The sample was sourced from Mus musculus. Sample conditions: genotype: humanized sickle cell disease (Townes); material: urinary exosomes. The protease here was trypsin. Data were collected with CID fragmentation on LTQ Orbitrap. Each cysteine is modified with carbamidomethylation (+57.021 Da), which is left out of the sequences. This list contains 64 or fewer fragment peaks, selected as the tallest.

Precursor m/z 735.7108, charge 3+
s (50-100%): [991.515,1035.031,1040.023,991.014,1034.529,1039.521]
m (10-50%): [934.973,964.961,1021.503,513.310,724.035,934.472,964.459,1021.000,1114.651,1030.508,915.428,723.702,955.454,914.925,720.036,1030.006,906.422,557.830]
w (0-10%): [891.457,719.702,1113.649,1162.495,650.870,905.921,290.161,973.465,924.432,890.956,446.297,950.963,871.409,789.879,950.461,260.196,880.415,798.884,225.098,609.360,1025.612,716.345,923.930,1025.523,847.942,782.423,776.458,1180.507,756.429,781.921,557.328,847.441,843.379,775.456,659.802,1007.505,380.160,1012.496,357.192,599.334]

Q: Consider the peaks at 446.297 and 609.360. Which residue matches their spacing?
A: The spacing of 163.063 matches tyrosine (Y), whose residue mass is 163.063.

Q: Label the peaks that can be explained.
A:
260.20,y2
446.30,y4
609.36,y5
756.43,y6
1025.61,y8
513.31,y8(2+)
599.33,y10(2+)
781.92,y13(2+)
847.44,y14(2+)
890.96,y15(2+)
934.47,y16(2+)
991.01,y17(2+)
1034.53,y18(2+)
225.10,b2
1180.51,b11
798.88,b14(2+)
880.42,b15(2+)
923.93,b16(2+)
973.47,b17(2+)
1030.01,b18(2+)
1025.52,y18-H2O(2+)
843.38,b8-H2O
1162.50,b11-H2O
659.80,b12-H2O(2+)
716.35,b13-H2O(2+)
789.88,b14-H2O(2+)
871.41,b15-H2O(2+)
914.93,b16-H2O(2+)
964.46,b17-H2O(2+)
964.96,b17-NH3(2+)
1021.00,b18-H2O(2+)
1021.50,b18-NH3(2+)
782.42,y13(2+) 13C
847.94,y14(2+) 13C
891.46,y15(2+) 13C
915.43,b16-H2O(2+) 13C
924.43,b16(2+) 13C
934.97,y16(2+) 13C
991.52,y17(2+) 13C
1030.51,b18(2+) 13C
1035.03,y18(2+) 13C

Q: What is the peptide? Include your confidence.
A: HSLSSMAFFGDRIFYSVLK
Assignment confidence: firm

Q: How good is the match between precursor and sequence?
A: The m/z should be 735.7102 in theory, so the error is +0.8 ppm.